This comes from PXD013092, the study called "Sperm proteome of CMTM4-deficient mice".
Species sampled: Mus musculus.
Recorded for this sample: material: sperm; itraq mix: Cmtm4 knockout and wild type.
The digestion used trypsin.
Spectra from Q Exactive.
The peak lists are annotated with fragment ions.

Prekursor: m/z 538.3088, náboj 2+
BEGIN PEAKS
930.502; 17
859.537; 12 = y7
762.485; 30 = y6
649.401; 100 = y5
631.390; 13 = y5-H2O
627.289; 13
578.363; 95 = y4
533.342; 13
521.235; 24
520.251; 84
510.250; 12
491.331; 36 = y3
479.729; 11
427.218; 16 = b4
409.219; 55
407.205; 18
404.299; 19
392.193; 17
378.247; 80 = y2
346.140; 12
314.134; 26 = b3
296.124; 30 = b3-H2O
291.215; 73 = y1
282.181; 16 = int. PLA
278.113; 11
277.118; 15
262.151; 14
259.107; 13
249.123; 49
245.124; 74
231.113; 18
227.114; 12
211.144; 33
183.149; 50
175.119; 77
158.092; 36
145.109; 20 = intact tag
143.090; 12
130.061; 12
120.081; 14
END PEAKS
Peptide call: (ac)-SSPLASLSK(itraq4) 0.99
Modifications: acetylation on the N-terminus and an iTRAQ 4-plex tag on K9 | Formula: C44[13C]3H82N11[15N]O16 | Cleavages seen: 7 of 8 | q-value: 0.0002